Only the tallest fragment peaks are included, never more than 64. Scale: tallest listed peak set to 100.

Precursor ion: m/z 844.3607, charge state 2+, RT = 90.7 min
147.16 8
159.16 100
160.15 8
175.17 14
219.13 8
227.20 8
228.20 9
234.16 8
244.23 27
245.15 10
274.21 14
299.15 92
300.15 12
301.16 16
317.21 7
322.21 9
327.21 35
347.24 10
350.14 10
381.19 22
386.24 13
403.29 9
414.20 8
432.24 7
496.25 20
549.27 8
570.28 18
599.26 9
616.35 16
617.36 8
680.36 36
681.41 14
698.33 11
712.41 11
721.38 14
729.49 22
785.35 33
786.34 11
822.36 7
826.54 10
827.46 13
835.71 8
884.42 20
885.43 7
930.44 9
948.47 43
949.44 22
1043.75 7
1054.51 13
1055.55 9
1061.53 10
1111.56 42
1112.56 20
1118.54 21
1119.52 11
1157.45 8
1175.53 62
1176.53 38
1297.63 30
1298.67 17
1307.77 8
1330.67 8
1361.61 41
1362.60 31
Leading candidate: YYWGGLYSW[Oxidation]DM[Oxidation]SK
How sure: leaning, 75%
Runners-up: something unlisted - doubtful, 25%
Measured neutral mass: 1686.707 Da
Explained peaks: y1 147.16; Imm-W 159.16; y2 234.16; a2 299.15; b2 327.21; y3 381.19; y4 496.25; b4 570.28; a5 599.26; y5 698.33; a6 712.41; y6 785.35; y6 iso1 786.34; p-H2O++ 835.71; y7-H2O 930.44; y7 948.47; y7 iso1 949.44; y8 1061.53; y9 1118.54; y9 iso1 1119.52; y10 1175.53; y10 iso1 1176.53; y11 1361.61; y11 iso1 1362.60

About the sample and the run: The digestion used trypsin. Which instrument and fragmentation? Orbitrap Fusion Lumos and HCD. The fragment scans are low resolution (about ±0.5 m/z).